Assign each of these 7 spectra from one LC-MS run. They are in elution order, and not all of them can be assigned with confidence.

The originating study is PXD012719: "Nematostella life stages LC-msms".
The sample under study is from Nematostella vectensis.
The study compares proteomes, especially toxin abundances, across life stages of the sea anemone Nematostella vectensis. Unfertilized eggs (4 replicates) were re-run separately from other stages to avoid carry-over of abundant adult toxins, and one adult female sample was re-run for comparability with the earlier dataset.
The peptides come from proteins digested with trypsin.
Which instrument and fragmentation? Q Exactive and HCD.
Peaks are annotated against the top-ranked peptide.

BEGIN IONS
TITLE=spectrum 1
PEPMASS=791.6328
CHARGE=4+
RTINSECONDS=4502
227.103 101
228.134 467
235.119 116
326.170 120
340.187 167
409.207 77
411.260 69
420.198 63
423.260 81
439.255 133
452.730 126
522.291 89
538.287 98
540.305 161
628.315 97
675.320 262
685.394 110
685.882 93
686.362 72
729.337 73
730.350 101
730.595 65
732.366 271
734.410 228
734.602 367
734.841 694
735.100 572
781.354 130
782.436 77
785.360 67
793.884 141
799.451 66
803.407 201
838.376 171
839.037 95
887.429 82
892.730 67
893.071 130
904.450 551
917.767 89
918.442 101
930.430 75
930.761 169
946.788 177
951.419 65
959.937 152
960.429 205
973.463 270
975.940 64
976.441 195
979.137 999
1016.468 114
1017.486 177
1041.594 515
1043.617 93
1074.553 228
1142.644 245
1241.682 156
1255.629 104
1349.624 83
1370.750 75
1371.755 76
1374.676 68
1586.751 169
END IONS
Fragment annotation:
| m/z | ion |
|---|---|
| 228.134 | b2+ |
| 423.260 | y3+ |
| 452.730 | y8++ |
| 538.287 | y4+ |
| 732.366 | y6+ |
| 734.602 | y27++++ |
| 785.360 | y21+++ |
| 793.884 | y14++ |
| 803.407 | y7+ |
| 887.429 | y8-NH3+ |
| 904.450 | y8+ |
| 917.767 | y25+++ |
| 946.788 | y26+++ |
| 979.137 | y27+++ |
| 1016.468 | y18-NH3++ |
| 1074.553 | y10+ |
| 1374.676 | y12+ |
| 1586.751 | y14+ |
Call: LNPSSGRPFSASC[Carbamidomethyl]SKPDNWGITAGHDYLK selected as M+1 (90%)
Modifications: carbamidomethylation on C13 | Species: Nematostella vectensis | Residues the ladder does not order: L1-N2, S5-P8, F9-K15, P16-D17, N18-W19, G20-I21, G24-H25, Y27-K29

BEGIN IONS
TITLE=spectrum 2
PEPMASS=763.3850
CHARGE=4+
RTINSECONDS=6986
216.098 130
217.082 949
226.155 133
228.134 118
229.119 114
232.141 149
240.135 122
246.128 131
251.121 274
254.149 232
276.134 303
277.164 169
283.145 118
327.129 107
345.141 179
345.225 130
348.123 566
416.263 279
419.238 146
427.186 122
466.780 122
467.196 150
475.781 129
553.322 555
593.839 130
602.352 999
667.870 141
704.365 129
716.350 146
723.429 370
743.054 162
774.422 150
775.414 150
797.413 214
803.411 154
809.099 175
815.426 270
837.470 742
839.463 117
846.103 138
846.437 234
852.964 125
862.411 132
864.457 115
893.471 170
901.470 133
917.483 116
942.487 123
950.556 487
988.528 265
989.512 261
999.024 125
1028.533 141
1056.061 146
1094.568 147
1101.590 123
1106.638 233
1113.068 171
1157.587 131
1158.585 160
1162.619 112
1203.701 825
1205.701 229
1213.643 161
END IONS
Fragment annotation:
| m/z | ion |
|---|---|
| 217.082 | b2+ |
| 228.134 | internal-IN |
| 229.119 | internal-DL |
| 232.141 | y2+ |
| 254.149 | internal-PGV |
| 276.134 | internal-FQ |
| 277.164 | y5++ |
| 345.225 | y3+ |
| 348.123 | b3+ |
| 416.263 | y4+ |
| 419.238 | y8++ |
| 475.781 | y9++ |
| 553.322 | y5+ |
| 593.839 | y12-NH3++ |
| 602.352 | y12++ |
| 667.870 | y13++ |
| 723.429 | y7+ |
| 775.414 | y21+++ |
| 809.099 | y22+++ |
| 837.470 | y8+ |
| 852.964 | y16++ |
| 917.483 | y17++ |
| 950.556 | y9+ |
| 999.024 | y18++ |
| 1106.638 | y11+ |
| 1113.068 | y20++ |
| 1162.619 | y21++ |
| 1203.701 | y12+ |
Call: TDMFQTVDLYEKQNMPGVINGIHALGR selected as M+3 (98%)
Modifications: none | Species: Nematostella vectensis | Residues the ladder does not order: T1-D2, F4-Q5, D8-L9, K12-N14, G17-V18, G21-I22, G26-R27

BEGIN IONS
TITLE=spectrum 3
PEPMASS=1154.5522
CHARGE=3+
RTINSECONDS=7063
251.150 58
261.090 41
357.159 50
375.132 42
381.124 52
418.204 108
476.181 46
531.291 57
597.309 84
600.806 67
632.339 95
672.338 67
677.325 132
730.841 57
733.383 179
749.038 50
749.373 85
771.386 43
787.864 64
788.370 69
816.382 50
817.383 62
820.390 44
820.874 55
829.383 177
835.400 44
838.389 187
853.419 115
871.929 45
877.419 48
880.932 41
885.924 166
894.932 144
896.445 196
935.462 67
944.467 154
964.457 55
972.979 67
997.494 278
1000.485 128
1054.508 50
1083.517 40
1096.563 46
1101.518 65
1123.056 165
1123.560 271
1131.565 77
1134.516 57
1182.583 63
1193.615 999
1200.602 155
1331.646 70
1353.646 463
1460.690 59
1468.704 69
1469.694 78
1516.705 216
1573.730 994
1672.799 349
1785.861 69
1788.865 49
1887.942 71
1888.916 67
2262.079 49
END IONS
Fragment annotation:
| m/z | ion |
|---|---|
| 357.159 | internal-C[Carbamidomethyl]PV |
| 381.124 | internal-GYC[Carbamidomethyl] |
| 418.204 | y3+ |
| 531.291 | y4+ |
| 597.309 | y10++ |
| 632.339 | y5+ |
| 677.325 | y11++ |
| 733.383 | y6+ |
| 788.370 | b13++ |
| 820.390 | b7-H2O+ |
| 896.445 | y7+ |
| 935.462 | y16-NH3++ |
| 964.457 | b17-H2O++ |
| 997.494 | y8+ |
| 1096.563 | y9+ |
| 1193.615 | y10+ |
| 1353.646 | y11+ |
| 1516.705 | y12+ |
| 1573.730 | y13+ |
| 1672.799 | y14+ |
| 1785.861 | y15+ |
| 1888.916 | b16+ |
Call: TK[Acetyl]HENSVFTVM[Oxidation]ENTLVGYC[Carbamidomethyl]PVTYTTLNER (50%) / [Acetyl]-TKHENSVFTVM[Oxidation]ENTLVGYC[Carbamidomethyl]PVTYTTLNER (30%) / something else (20%)
Localization is not certain.

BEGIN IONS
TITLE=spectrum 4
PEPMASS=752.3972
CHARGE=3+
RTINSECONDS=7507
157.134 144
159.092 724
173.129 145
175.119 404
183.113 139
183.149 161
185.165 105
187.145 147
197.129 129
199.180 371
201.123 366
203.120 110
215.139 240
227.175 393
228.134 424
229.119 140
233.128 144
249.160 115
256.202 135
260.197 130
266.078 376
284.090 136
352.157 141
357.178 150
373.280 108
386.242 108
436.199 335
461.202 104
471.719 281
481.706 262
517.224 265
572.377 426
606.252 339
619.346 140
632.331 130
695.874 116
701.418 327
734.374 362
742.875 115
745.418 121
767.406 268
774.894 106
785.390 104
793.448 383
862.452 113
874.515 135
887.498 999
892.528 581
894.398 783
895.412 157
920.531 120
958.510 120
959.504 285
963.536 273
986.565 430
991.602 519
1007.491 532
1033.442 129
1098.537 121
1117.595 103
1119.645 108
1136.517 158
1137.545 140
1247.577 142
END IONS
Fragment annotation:
| m/z | ion |
|---|---|
| 173.129 | a2+ |
| 183.113 | b2-H2O+ |
| 187.145 | y3++ |
| 201.123 | b2+ |
| 260.197 | y2+ |
| 357.178 | internal-VQE |
| 373.280 | y3+ |
| 619.346 | y5+ |
| 734.374 | y6+ |
| 793.448 | b7+ |
| 874.515 | b8-H2O+ |
| 892.528 | b8+ |
| 894.398 | y7+ |
| 991.602 | b9+ |
| 1007.491 | y8+ |
| 1119.645 | b10+ |
| 1136.517 | y9+ |
| 1247.577 | y10-NH3+ |
Call: VTLAH[Carbamidomethyl]LTVVQELC[Carbamidomethyl]DMDLLK (65%) / something else (35%)

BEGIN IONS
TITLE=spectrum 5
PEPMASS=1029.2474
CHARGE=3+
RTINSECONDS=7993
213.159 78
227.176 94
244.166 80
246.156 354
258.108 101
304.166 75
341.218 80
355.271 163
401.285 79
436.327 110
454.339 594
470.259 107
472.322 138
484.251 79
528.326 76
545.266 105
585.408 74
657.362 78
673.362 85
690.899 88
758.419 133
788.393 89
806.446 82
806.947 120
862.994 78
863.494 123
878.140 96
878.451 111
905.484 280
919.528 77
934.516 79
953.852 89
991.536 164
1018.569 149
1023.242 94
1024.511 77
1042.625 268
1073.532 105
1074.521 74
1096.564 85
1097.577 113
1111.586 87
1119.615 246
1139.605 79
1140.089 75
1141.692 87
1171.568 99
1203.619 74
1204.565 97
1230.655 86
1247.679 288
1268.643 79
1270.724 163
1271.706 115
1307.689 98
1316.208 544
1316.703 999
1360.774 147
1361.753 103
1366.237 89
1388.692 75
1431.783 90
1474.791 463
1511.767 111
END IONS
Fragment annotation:
| m/z | ion |
|---|---|
| 227.176 | b2+ |
| 244.166 | y2+ |
| 355.271 | b3+ |
| 436.327 | b4-H2O+ |
| 454.339 | b4+ |
| 528.326 | y4+ |
| 657.362 | y5+ |
| 758.419 | y6+ |
| 806.446 | b14++ |
| 806.947 | b14++ M+1 |
| 862.994 | b15++ |
| 863.494 | b15++ M+1 |
| 905.484 | y7+ |
| 919.528 | b16++ |
| 1018.569 | y8+ |
| 1023.242 | p-NH3+++ |
| 1119.615 | y9+ |
| 1139.605 | y19++ |
| 1203.619 | y20++ |
| 1230.655 | y10-NH3+ |
| 1247.679 | y10+ |
| 1307.689 | y22-NH3++ |
| 1316.208 | y22++ |
| 1316.703 | y22++ M+1 |
| 1360.774 | y11+ |
Call: LLKVPKQGPC[Carbamidomethyl]FLTELIQTIFTEQRPK selected as M+1 (98%)
Modifications: carbamidomethylation on C10 | Species: Nematostella vectensis | Residues the ladder does not order: P5-K6, G8-E14, Q23-R24, P25-K26

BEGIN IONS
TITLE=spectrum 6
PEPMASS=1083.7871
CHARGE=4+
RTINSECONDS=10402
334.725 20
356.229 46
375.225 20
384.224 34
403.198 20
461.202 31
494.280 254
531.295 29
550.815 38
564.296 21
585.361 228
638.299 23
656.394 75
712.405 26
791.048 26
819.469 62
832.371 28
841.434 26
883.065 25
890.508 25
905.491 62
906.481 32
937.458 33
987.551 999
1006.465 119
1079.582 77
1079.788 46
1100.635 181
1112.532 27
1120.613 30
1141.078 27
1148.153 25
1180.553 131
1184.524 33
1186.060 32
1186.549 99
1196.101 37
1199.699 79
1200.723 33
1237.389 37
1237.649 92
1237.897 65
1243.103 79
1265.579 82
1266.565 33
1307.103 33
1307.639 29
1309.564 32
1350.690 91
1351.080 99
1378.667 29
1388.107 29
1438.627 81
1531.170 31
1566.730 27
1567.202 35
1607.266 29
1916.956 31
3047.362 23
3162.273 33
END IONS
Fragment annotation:
| m/z | ion |
|---|---|
| 356.229 | a5+ |
| 375.225 | y3+ |
| 384.224 | b5+ |
| 403.198 | internal-PAYA |
| 494.280 | y9++ |
| 531.295 | b6+ |
| 550.815 | y10++ |
| 585.361 | y5+ |
| 656.394 | y6+ |
| 819.469 | y7+ |
| 890.508 | y8+ |
| 987.551 | y9+ |
| 1100.635 | y10+ |
| 1112.532 | b20++ |
| 1186.060 | b21++ |
| 1199.699 | y11+ |
| 1265.579 | b12+ |
| 1307.103 | b23++ |
| 1607.266 | b29-NH3++ |
Call: GVGGIFFDDLEDPTEEKLFNFLESC[Carbamidomethyl]AEAVIPAYAPIVEK selected as M+2 (85%) / something else (15%)
Modifications: carbamidomethylation on C25 | Species: Nematostella vectensis | Residues the ladder does not order: G1-I5, F7-D12, P13-N20, L22-E23, S24-A28, P35-I36, V37-K39

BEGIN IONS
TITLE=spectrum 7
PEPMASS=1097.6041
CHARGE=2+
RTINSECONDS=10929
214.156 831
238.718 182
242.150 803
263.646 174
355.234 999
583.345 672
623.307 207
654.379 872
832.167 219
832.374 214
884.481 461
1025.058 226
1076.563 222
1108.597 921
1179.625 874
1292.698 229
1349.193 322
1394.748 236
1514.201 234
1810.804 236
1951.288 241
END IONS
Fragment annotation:
| m/z | ion |
|---|---|
| 214.156 | a2+ |
| 242.150 | b2+ |
| 355.234 | b3+ |
| 583.345 | b5+ |
| 654.379 | b6+ |
| 884.481 | b8-H2O+ |
| 1025.058 | y19-NH3++ |
| 1108.597 | y10+ |
| 1179.625 | y11+ |
| 1292.698 | y12+ |
Call: [Carbamidomethyl]-AILLDAFTIAGSDEVTFILK (40%) / something else (60%)